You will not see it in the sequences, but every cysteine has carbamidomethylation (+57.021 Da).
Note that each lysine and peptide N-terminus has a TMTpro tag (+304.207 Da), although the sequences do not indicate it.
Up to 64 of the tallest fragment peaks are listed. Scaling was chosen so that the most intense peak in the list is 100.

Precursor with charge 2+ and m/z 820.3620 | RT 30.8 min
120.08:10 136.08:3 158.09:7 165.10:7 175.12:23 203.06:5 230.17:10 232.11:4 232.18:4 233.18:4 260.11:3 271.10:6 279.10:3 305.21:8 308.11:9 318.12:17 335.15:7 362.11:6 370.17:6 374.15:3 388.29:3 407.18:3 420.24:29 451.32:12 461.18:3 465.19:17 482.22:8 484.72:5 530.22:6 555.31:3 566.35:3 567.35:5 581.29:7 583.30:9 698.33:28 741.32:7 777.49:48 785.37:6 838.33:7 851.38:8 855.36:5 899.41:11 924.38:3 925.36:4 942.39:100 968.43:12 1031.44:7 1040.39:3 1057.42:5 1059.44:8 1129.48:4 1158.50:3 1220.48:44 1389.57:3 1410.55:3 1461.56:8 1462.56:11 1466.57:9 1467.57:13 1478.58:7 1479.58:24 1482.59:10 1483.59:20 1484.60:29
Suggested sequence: DYDSNCVFCR
Est. probability: 0.99
Formula: C62[13C]7H103N17[15N]2O23S2
Precursor error: +0.2 ppm
Intensity explained: 60%
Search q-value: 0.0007
Protein: Adenosine 5'-monophosphoramidase HINT3 (Hint3, Q8K3P7)
Residues: 36-45
Measured neutral mass: 1638.709 Da
Peak labels: y1 +R 175.12, y2 +C 335.15, y3 +F 482.22, y4 +V 581.29, y5 +C 741.32, y6 +N 855.36, y7 +S 942.39, y8 +D 1057.42, y9 +Y 1220.48, b1 +D 420.24, b2 +Y 583.30, b3 +D 698.33, b4 +S 785.37, b5 +N 899.41, b6 +C 1059.44, b7 +V 1158.50, y1-NH3 158.09, y2-NH3 318.12, y3-NH3 465.19, y6-NH3 838.33, y7-H2O 924.38, y7-NH3 925.36, y8-NH3 1040.39, a2 555.31, a6 1031.44, internal-CV-CO 232.11, internal-CV 260.11, internal-YD 279.10, internal-FC 308.11, internal-SNC 362.11, internal-NCV 374.15, internal-CVF 407.18, internal-SNCV 461.18, F immonium 120.08, Y immonium 136.08, whole tag 305.21

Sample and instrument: The sample material stems from Rattus norvegicus. The protease used was trypsin. Peptides were fragmented with HCD and the spectra were recorded on Orbitrap Fusion.